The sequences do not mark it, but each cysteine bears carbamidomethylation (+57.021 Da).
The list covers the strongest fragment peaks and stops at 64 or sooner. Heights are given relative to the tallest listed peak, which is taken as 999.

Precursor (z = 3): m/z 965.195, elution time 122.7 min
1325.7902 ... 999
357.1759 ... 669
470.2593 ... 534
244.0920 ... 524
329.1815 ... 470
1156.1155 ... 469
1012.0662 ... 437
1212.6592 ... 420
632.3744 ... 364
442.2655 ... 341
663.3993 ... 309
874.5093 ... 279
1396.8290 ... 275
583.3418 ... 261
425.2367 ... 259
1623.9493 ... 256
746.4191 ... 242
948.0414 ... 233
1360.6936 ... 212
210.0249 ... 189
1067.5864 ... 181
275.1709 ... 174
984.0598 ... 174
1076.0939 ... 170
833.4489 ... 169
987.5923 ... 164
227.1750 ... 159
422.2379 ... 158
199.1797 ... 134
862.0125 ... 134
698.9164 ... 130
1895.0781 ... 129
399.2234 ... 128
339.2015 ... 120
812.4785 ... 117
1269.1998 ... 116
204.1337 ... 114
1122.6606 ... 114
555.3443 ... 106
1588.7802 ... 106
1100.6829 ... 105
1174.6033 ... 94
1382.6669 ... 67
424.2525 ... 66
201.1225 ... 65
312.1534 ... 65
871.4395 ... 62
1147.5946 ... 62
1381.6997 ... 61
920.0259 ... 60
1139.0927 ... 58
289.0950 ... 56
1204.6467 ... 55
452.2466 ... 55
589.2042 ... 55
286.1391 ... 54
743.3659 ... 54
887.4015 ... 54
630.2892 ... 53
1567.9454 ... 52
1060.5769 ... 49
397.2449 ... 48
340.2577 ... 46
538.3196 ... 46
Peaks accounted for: 199.1797: int IL-CO, 204.1337: y2+, 227.1750: int IL, 244.0920: b3+, 275.1709: y3+, 286.1391: int GDI, 289.0950: int CQ, 329.1815: a4+, 339.2015: int PQL, 340.2577: int ILL, 357.1759: b4+, 399.2234: int GDIL, 422.2379: y4+, 442.2655: a5+, 452.2466: b5-H2O+, 470.2593: b5+, 555.3443: a6+, 583.3418: b6+, 632.3744: y6+, 663.3993: y12++, 698.9164: y13++, 743.3659: b7+, 746.4191: y7+, 812.4785: y16++, 862.0125: y17++, 871.4395: b8+, 874.5093: y8+, 948.0414: y19++, 987.5923: y9+, 1012.0662: y21++, 1067.5864: y22-NH3++, 1076.0939: y22++, 1100.6829: y10+, 1147.5946: y23-NH3++, 1156.1155: y23++, 1212.6592: y24++, 1269.1998: y25++, 1325.7902: y12+, 1396.8290: y13+, 1623.9493: y16+, 1895.0781: y19+
First choice: AGDILLCQGAGDVGGLAPQLIKNPLFAGK
ID confidence: 99%
Other possibilities: none
Modifications: only the fixed ones; Molecular formula: C129H213N35O38S; Explained intensity: 82%; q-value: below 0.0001; Organism: Pseudomonas aeruginosa; Observed mass: 2892.563 Da

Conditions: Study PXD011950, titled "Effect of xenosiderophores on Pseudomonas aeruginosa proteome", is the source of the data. The sample under study is from Pseudomonas aeruginosa PAO1. Sample details: strain: PAO1; material: cell lysate; medium: iron-starvation medium. Cleaved with trypsin. Acquired on Q Exactive.